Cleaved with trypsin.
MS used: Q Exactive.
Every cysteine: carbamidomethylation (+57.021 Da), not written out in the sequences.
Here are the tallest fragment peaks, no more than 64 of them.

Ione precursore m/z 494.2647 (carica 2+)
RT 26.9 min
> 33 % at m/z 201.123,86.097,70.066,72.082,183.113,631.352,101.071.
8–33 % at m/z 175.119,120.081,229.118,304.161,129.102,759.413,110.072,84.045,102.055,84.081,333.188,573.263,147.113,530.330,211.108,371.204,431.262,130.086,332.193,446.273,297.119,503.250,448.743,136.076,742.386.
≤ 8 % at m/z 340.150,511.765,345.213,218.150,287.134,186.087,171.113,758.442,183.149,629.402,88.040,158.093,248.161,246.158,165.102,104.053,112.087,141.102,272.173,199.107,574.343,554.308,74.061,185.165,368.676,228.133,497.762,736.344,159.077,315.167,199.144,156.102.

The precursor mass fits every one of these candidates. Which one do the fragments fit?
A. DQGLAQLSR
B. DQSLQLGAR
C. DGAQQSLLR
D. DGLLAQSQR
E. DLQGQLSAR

E: DLQGQLSAR. Matched ions (b and y): 1 for A, 3 for B, 1 for C, 1 for D and 7 for E.

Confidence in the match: confident
Labelled peaks:
- y_1 +R, 175.119
- y_2 +A, 246.158
- y_3 +S, 333.188
- y_4 +L, 446.273
- y_6 +GQ, 631.352
- y_7 +Q, 759.413
- b_2 +DL, 229.118
- y_1-17, 158.093
- y_7-18^2, 371.204
- b_2-18, 211.108
- b_3-17, 340.150
- a_1, 88.040
- a_2, 201.123
- Imm-Q-17, 84.045
- Imm-L/I, 86.097
- Imm-Q, 101.071
- Imm-R-17, 112.087